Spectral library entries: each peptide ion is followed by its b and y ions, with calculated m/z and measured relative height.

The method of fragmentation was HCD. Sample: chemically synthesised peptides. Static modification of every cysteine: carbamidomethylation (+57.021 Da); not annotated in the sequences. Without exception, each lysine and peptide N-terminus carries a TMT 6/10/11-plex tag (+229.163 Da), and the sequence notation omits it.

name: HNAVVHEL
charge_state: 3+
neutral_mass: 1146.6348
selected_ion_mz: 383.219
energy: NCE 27
ms2:
  241.140: 100  # b2^2
  367.229: 76  # b1
  276.658: 72  # b3^2
  750.446: 46  # b5
  398.203: 40  # y3
  497.272: 35  # y4
  444.256: 31  # b6^2
  326.192: 30  # b4^2
  651.378: 26  # b4
  481.272: 25  # b2
  552.309: 23  # b3
  184.118: 22  # b1^2
  596.340: 21  # y5
  375.727: 14  # b5^2
  132.102: 10  # y1
  667.377: 9  # y6
  508.777: 7  # b7^2
  261.145: 3  # y2
  298.674: 2  # y5^2
  781.420: 1  # y7

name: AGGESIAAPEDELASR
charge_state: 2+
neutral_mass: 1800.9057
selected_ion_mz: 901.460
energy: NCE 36
ms2:
  575.315: 100  # y5
  175.119: 57  # y1
  886.483: 54  # b8
  301.207: 53  # b1
  815.446: 49  # b7
  631.325: 45  # b5
  446.272: 44  # y4
  544.293: 39  # b4
  744.409: 33  # b6
  916.437: 25  # y8
  358.229: 21  # b2
  415.250: 18  # b3
  690.342: 18  # y6
  262.151: 15  # y2
  333.188: 14  # y3
  1058.511: 12  # y10
  987.474: 11  # y9
  819.384: 2  # y7
  1112.578: 2  # b10
  1171.595: 2  # y11
  1227.605: 2  # b11
  1258.627: 2  # y12
  586.301: 1  # y11^2

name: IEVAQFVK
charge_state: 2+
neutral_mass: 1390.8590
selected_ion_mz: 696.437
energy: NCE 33
ms2:
  376.276: 100  # y1
  472.297: 90  # b2
  343.254: 75  # b1
  571.365: 46  # b3
  475.344: 37  # y2
  622.413: 31  # y3
  642.402: 31  # b4
  821.508: 30  # y5
  770.461: 26  # b5
  1049.619: 23  # y7
  750.471: 20  # y4
  917.529: 16  # b6
  920.577: 16  # y6
  1016.598: 14  # b7

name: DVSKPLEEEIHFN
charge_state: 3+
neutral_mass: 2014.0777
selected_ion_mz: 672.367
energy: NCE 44
ms2:
  444.781: 100  # b4^2
  678.892: 85  # b8^2
  614.371: 80  # b7^2
  345.197: 68  # b1
  743.414: 60  # b9^2
  549.850: 42  # b6^2
  444.266: 30  # b2
  133.061: 29  # y1
  531.298: 18  # b3
  280.129: 15  # y2
  417.188: 12  # y3
  493.308: 10  # b5^2
  888.555: 7  # b4
  799.956: 2  # b10^2
  1227.735: 2  # b7
  1356.777: 2  # b8

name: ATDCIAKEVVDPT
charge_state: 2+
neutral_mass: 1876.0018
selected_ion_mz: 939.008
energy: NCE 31
ms2:
  830.953: 100  # b11^2
  723.905: 16  # b9^2
  773.439: 15  # b10^2
  674.371: 13  # b8^2
  517.282: 7  # b3
  217.118: 3  # y2
  301.207: 3  # b1
  609.849: 3  # b7^2
  790.397: 2  # b5
  861.434: 2  # b6
  1360.734: 2  # y10
  332.145: 1  # y3
  402.255: 1  # b2
  677.313: 1  # b4
  879.479: 1  # b12^2

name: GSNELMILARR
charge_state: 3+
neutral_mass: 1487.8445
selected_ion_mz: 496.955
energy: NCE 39
ms2:
  617.309: 100  # b4
  175.119: 63  # y1
  488.267: 41  # b3
  730.393: 37  # b5
  515.341: 20  # y4
  861.434: 20  # b6
  436.779: 19  # y7^2
  402.257: 11  # y3
  628.425: 11  # y5
  657.874: 11  # b10^2
  314.716: 10  # y5^2
  380.237: 10  # y6^2
  759.466: 9  # y6
  374.224: 8  # b2
  258.174: 7  # y4^2
  331.220: 6  # y2
  287.192: 4  # b1
  974.518: 4  # b7
  501.300: 3  # y8^2
  601.837: 3  # y10^2
  558.321: 1  # y9^2

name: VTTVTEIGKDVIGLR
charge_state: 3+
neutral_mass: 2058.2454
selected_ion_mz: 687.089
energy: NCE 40
ms2:
  557.377: 100  # y5
  175.119: 96  # y1
  751.945: 89  # b10^2
  329.239: 51  # b1
  531.334: 44  # b3
  860.493: 42  # b6
  866.014: 42  # y14^2
  345.224: 33  # y3
  600.387: 31  # y9^2
  630.402: 31  # b4
  1086.683: 29  # y8
  430.286: 27  # b2
  672.404: 27  # y6
  731.450: 24  # b5
  801.479: 24  # b11^2
  815.490: 20  # y13^2
  715.432: 18  # y11^2
  886.532: 18  # b13^2
  943.074: 18  # b14^2
  1429.858: 18  # y11
  764.967: 16  # y12^2
  973.577: 13  # b7
  1199.767: 13  # y9
  458.309: 11  # y4
  543.845: 11  # y8^2
  694.432: 11  # b9^2
  858.021: 11  # b12^2
  288.203: 9  # y2
  1030.598: 9  # b8
  1328.810: 9  # y10
  515.335: 7  # y7^2
  664.909: 7  # y10^2
  1528.926: 7  # y12

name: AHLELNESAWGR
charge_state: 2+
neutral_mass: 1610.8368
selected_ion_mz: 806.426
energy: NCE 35
ms2:
  301.207: 100  # b1
  438.266: 83  # b2
  1061.501: 65  # y9
  1174.585: 59  # y10
  680.393: 56  # b4
  576.289: 54  # y5
  1311.644: 54  # y11
  932.458: 52  # y8
  175.119: 37  # y1
  551.350: 33  # b3
  656.326: 31  # y11^2
  793.477: 24  # b5
  819.374: 23  # y7
  1036.562: 22  # b7
  1194.632: 20  # b9
  518.785: 19  # b7^2
  562.301: 19  # b8^2
  907.520: 15  # b6
  454.264: 13  # b6^2
  1123.594: 13  # b8
  489.257: 11  # y4
  232.140: 9  # y2

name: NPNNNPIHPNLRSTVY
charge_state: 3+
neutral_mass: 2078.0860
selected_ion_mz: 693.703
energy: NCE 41
ms2:
  344.213: 100  # b1
  783.395: 77  # b5
  949.510: 64  # y8
  669.352: 52  # b4
  555.309: 35  # b3
  1086.569: 18  # y9
  880.447: 9  # b6
  852.457: 7  # y7
  993.531: 7  # b7
  182.081: 6  # y1
  625.330: 6  # y5
  441.266: 5  # b2
  543.788: 3  # y9^2
  1296.706: 3  # y11
  281.150: 2  # y2
  475.259: 2  # y8^2
  1199.653: 2  # y10